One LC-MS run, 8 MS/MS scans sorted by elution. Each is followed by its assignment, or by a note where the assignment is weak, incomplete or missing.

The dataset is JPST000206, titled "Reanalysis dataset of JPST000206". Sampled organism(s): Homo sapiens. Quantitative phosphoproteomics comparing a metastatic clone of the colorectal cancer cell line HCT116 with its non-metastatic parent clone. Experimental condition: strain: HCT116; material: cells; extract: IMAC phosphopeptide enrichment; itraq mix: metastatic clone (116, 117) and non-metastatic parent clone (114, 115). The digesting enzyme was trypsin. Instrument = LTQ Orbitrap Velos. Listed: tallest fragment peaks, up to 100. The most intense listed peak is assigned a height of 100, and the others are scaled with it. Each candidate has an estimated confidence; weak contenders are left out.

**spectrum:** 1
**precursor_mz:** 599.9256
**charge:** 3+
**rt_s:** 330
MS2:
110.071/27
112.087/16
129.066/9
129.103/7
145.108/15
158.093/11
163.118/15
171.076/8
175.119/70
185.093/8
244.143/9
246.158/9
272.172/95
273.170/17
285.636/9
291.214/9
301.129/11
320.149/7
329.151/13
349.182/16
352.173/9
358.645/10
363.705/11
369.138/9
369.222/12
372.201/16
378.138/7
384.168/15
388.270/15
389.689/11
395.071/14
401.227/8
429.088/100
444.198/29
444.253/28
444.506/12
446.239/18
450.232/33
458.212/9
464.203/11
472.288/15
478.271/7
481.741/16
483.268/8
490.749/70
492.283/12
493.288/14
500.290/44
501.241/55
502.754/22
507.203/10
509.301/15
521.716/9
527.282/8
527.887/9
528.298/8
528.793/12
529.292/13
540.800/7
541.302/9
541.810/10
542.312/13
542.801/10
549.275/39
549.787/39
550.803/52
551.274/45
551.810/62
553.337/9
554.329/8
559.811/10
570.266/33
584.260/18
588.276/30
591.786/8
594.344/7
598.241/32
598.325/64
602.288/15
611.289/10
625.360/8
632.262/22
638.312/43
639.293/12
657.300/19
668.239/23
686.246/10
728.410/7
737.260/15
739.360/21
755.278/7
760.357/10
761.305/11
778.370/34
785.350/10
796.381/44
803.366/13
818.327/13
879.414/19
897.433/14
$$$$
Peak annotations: imm R-NH3 (112.087), intact tag (145.108), y_1-NH3 (158.093), y_1 (175.119), y_2-H2O (244.143), b_1 (246.158), y_3 (349.182), b_3-H3PO4 (372.201), y_8-H2O++ (389.689), y_4 (450.232), b_4-H3PO4 (501.241), y_5 (551.274), b_5-H3PO4 (588.276), y_6 (638.312), b_5-H2O (668.239), b_5 (686.246), y_7 (739.360), b_6-H2O (755.278), y_8-H2O (778.370), y_8 (796.381), b_7-H3PO4 (803.366), y_9-H2O (879.414), y_9 (897.433)
Leading candidate: [+144.1021]-TGS[+79.9663]ESSQTGTSTTSSR
Estimated probability: 95%
Elemental formula: C62[13C]3H113N21[15N]O35P
Error: +0.1 ppm
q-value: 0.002

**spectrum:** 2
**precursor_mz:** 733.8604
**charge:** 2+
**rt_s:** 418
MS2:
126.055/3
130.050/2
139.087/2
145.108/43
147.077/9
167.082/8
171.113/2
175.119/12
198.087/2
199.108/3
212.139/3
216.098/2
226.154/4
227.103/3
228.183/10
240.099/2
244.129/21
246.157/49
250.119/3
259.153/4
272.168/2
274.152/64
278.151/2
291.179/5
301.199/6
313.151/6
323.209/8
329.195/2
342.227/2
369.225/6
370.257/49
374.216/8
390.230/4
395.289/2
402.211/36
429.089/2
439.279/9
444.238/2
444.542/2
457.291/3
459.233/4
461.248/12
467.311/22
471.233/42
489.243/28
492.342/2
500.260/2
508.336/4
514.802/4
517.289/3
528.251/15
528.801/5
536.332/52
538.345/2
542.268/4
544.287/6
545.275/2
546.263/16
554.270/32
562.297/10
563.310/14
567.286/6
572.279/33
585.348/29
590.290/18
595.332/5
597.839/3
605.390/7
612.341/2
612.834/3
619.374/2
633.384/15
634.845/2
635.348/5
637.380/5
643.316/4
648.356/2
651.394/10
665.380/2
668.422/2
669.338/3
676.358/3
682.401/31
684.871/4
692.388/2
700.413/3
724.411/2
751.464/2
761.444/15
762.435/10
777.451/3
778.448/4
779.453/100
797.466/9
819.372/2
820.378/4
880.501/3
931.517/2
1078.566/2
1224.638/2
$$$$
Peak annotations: y_1-NH3 (130.050), intact tag (145.108), y_1 (147.077), int(TP-CO) (171.113), int(QS-H2O) (198.087), int(TP) (199.108), int(QS) (216.098), y_2-NH3 (227.103), y_2 (244.129), a_1 (246.157), b_1 (274.152), y_3-H3PO4 (313.151), int(PK[+144.1021]) (370.257), a_2 (374.216), y_6-H3PO4++ (390.230), b_2 (402.211), a_3 (461.248), int(PPK[+144.1021]) (467.311), b_3-H2O (471.233), b_3 (489.243), b_7++ (528.801), a_4 (562.297), b_8-H3PO4++ (563.310), b_4-H2O (572.279), y_4-H3PO4 (585.348), b_4 (590.290), b_5-H2O (669.338), y_5-H3PO4 (682.401), prec-H3PO4++ (684.871), y_6-H3PO4 (779.453), y_7-H3PO4 (880.501)
Leading candidate: [+144.1021]-EQSTPPK[+144.1021]S[+79.9663]PQ
Estimated probability: 99%
Elemental formula: C54[13C]6H100N15[15N]2O23P
Error: +0.3 ppm

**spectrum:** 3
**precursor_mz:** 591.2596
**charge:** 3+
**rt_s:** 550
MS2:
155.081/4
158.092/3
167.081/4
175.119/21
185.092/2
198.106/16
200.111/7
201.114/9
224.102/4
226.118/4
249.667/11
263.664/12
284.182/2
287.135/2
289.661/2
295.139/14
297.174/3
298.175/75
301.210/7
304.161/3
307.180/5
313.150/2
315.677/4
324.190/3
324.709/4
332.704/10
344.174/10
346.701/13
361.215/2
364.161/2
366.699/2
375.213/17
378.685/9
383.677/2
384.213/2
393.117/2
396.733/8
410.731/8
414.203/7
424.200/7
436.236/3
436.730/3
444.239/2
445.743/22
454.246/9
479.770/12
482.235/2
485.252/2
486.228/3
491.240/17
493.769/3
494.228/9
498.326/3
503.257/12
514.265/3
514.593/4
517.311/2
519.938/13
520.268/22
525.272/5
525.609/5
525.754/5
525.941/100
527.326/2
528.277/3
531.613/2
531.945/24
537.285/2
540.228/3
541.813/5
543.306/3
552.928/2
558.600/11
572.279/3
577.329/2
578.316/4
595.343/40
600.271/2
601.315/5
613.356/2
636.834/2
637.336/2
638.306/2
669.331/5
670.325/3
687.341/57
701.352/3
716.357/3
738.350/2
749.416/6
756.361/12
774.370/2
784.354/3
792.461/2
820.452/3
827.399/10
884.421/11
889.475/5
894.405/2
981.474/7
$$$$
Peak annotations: int(PG) (155.081), y_1-NH3 (158.092), int(PS-H2O) (167.081), y_1 (175.119), int(PS) (185.092), int(PQ) (226.118), b_3++ (263.664), y_2-NH3 (287.135), int(PSQ-H2O) (295.139), b_4-H3PO4++ (298.175), b_1 (301.210), y_2 (304.161), int(PSQ) (313.150), y_6++ (344.174), b_5-H3PO4++ (346.701), b_6-H3PO4++ (375.213), y_7-H3PO4++ (378.685), int(PQS[+79.9663]) (393.117), b_7-H3PO4++ (410.731), y_8-H3PO4++ (414.203), b_6++ (424.200), y_4-NH3 (486.228), y_10-H3PO4++ (491.240), b_8-H3PO4++ (494.228), a_3 (498.326), y_4 (503.257), y_10++ (540.228), prec-H3PO4+++ (558.600), y_5-H2O (572.279), b_4-H3PO4 (595.343), y_6-H2O (669.331), y_6 (687.341), b_6-H3PO4 (749.416), y_7-H3PO4 (756.361), b_7-H3PO4 (820.452), y_8-H3PO4 (827.399), y_9-H3PO4 (884.421), y_10-H3PO4 (981.474)
Leading candidate: [+144.1021]-RPQS[+79.9663]PGAS[+79.9663]PSQAER
Estimated probability: 99%
Elemental formula: C63[13C]3H112N23[15N]O29P2
Error: -0.2 ppm
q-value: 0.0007

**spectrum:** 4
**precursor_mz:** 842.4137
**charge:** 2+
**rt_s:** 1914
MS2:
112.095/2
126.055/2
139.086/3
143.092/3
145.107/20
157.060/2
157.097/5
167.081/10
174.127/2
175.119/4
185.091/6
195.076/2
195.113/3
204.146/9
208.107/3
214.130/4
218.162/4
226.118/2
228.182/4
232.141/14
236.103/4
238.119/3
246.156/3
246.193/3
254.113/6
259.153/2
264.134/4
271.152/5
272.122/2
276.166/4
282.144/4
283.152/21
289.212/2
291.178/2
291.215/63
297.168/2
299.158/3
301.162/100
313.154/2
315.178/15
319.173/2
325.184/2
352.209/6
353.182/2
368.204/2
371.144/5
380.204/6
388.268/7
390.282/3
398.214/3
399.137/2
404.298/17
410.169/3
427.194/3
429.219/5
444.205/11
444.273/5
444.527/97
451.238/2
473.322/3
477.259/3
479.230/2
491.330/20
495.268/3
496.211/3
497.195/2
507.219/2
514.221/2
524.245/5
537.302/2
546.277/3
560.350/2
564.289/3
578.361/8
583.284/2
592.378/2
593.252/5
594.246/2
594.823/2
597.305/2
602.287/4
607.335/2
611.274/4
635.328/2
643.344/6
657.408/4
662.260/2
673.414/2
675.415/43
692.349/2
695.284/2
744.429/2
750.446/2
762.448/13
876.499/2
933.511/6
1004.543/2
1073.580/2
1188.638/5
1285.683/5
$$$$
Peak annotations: int(PS-CO) (157.097), int(PS-H2O) (167.081), int(PS) (185.091), int(PP) (195.113), a_1 (204.146), b_1 (232.141), int(SPS-H2O) (254.113), int(PPS-H2O) (264.134), int(SPS) (272.122), int(PPS) (282.144), y_1 (291.215), b_2-H3PO4 (301.162), int(PPSA) (353.182), a_2 (371.144), b_3-H3PO4 (398.214), b_2 (399.137), y_2 (404.298), int(PSAGN) (427.194), y_3-H2O (473.322), y_3 (491.330), b_4-H3PO4 (495.268), int(PSAGNS) (514.221), int(PPSAGN) (524.245), y_4-H2O (560.350), y_4 (578.361), y_11++ (594.823), y_12++ (643.344), y_5-H2O (657.408), b_5-H2O (662.260), y_5 (675.415), y_6-H2O (744.429), y_6 (762.448), y_7 (876.499), y_8 (933.511), y_9 (1004.543), y_10-H2O (1073.580), y_11 (1188.638), y_12 (1285.683)
Leading candidate: [+144.1021]-SS[+79.9663]PPSAGNSPSSLK[+144.1021]
Estimated probability: 99%
Elemental formula: C62[13C]6H115N18[15N]2O27P
Error: +0.5 ppm
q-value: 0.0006

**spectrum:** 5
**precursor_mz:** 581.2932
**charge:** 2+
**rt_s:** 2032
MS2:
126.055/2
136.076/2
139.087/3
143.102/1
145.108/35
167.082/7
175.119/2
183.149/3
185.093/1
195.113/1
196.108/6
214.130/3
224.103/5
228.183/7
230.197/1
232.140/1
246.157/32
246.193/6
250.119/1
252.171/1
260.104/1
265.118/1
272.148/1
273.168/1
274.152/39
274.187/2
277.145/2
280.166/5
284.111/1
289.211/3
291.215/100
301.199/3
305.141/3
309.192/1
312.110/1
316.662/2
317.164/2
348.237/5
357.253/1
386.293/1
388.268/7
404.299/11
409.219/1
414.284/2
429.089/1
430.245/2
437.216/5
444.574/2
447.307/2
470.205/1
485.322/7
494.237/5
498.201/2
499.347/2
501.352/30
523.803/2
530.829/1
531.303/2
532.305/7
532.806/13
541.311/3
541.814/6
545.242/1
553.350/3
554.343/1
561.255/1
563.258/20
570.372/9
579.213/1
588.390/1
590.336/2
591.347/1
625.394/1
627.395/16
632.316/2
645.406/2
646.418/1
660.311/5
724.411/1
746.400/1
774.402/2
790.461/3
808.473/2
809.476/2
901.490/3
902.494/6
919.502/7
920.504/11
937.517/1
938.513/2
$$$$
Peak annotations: imm Y (136.076), intact tag (145.108), a_1 (246.157), b_1 (274.152), y_1-NH3 (274.187), y_1 (291.215), y_2 (404.299), a_2 (409.219), b_2 (437.216), b_3 (494.237), y_3 (501.352), prec-H3PO4++ (532.305), b_4-H3PO4 (563.258), y_4-H3PO4 (570.372), y_5-H3PO4 (627.395), b_5-H3PO4 (660.311), y_6-H3PO4 (790.461)
Leading candidate: [+144.1021]-EYGS[+79.9663]PLK[+144.1021]
Estimated probability: 99%
Elemental formula: C44[13C]6H81N10[15N]2O17P
Error: -0.3 ppm

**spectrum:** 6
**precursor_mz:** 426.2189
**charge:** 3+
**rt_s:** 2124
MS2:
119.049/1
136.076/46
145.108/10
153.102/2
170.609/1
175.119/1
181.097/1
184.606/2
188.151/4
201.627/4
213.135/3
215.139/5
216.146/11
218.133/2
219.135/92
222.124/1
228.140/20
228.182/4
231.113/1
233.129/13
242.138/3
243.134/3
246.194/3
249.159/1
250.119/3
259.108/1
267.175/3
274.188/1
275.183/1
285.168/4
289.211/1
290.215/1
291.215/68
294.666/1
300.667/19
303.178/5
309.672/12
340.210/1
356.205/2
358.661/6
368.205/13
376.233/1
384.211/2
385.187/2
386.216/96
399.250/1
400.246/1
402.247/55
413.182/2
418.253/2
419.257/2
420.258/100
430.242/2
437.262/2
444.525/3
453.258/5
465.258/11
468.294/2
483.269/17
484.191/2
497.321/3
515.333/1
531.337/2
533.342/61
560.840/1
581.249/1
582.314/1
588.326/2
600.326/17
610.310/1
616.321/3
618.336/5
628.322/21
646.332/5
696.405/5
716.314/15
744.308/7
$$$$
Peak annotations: imm Y (136.076), intact tag (145.108), a_1 (188.151), y_2-H2O++ (201.627), int(IE-CO) (215.139), b_1 (216.146), int(IE) (243.134), y_3++ (267.175), y_1-NH3 (274.188), a_2 (275.183), b_2-H2O (285.168), y_1 (291.215), b_2 (303.178), b_3-H3PO4 (386.216), y_2-H2O (402.247), y_2 (420.258), b_4-H3PO4 (483.269), b_3 (484.191), y_3-H2O (515.333), y_3 (533.342), b_4 (581.249), b_5-H3PO4 (646.332), y_4 (696.405), a_5 (716.314), b_5 (744.308)
Leading candidate: [+144.1021]-AST[+79.9663]PYIEK[+144.1021]
Estimated probability: 98%
Elemental formula: C49[13C]6H90N11[15N]2O19P
Error: -0.5 ppm
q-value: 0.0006

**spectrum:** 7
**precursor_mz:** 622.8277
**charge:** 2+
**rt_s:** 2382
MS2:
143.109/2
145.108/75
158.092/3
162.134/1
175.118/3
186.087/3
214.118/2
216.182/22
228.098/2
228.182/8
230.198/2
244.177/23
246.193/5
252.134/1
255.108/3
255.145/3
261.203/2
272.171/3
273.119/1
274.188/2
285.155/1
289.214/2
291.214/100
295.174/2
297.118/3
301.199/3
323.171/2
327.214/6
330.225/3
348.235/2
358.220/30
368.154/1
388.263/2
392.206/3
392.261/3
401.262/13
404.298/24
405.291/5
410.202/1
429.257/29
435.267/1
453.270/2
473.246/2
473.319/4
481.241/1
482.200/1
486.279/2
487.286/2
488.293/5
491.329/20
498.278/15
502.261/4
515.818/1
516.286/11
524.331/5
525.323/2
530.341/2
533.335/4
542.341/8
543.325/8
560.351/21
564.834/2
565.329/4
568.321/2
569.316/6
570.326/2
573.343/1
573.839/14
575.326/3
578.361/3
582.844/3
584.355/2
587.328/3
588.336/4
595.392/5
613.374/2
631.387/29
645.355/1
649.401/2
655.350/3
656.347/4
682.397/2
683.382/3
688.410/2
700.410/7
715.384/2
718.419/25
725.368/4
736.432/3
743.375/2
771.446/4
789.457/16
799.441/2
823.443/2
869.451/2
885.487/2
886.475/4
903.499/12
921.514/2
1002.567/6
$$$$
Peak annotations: intact tag (145.108), int(NA-CO) (158.092), int(NA) (186.087), a_1 (216.182), b_1 (244.177), int(NAS-H2O) (255.108), int(NAS) (273.119), y_1-NH3 (274.188), y_1 (291.214), a_2 (330.225), b_2 (358.220), a_3 (401.262), y_2 (404.298), b_3 (429.257), y_3-H2O (473.319), a_4 (488.293), y_3 (491.329), b_4-H2O (498.278), b_4 (516.286), y_4-H3PO4 (560.351), b_5-H2O (569.316), prec-H3PO4++ (573.839), b_5 (587.328), y_5-H3PO4 (631.387), b_6-H3PO4 (656.347), y_6-H3PO4 (718.419), b_7-H3PO4 (743.375), y_7-H3PO4 (789.457), y_8-H3PO4 (903.499)
Leading candidate: [+144.1021]-VNASAS[+79.9663]SLK[+144.1021]
Estimated probability: 80%
Next best: [+144.1021]-VNAS[+79.9663]ASSLK[+144.1021] (prob. 15%)

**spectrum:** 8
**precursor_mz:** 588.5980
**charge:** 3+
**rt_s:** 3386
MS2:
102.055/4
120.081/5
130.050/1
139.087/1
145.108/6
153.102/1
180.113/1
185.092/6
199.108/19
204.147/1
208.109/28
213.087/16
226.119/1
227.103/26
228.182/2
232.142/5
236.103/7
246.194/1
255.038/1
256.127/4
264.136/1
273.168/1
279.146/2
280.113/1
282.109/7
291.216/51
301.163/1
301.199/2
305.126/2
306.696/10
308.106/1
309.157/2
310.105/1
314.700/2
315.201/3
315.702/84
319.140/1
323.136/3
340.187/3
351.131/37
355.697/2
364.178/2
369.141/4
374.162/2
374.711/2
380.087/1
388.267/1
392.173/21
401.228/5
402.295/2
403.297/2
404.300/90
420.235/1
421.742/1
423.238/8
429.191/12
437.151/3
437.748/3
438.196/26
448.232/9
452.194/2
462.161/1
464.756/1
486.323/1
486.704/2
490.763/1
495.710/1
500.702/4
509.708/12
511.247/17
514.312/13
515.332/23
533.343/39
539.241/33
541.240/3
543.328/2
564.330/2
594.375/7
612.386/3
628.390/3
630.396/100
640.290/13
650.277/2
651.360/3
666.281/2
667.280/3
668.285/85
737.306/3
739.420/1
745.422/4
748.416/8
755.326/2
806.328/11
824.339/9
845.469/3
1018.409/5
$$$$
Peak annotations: imm E (102.055), imm F (120.081), intact tag (145.108), int(PD-CO) (185.092), int(PE-CO) (199.108), a_1 (204.147), int(PD) (213.087), int(PE) (227.103), b_1 (232.142), int(SS[+79.9663]) (255.038), int(C[+57.0215]F-CO) (280.113), y_1 (291.216), y_4-H2O++ (306.696), int(C[+57.0215]F) (308.106), y_4++ (315.702), int(PEL) (340.187), a_2 (364.178), b_2-H2O (374.162), int(S[+79.9663]PD) (380.087), b_2 (392.173), y_2 (404.300), y_6++ (421.742), int(C[+57.0215]FE) (437.151), a_3 (511.247), y_3-H2O (515.332), y_3 (533.343), b_3 (539.241), y_4-H2O (612.386), y_4 (630.396), a_4 (640.290), b_4-H2O (650.277), b_4 (668.285), b_5-H2O (737.306), y_5 (745.422), b_6-H3PO4 (824.339)
Leading candidate: [+144.1021]-SC[+57.0215]FESS[+79.9663]PDPELK[+144.1021]
Estimated probability: 95%
Elemental formula: C67[13C]6H115N16[15N]2O28PS
Error: -0.4 ppm
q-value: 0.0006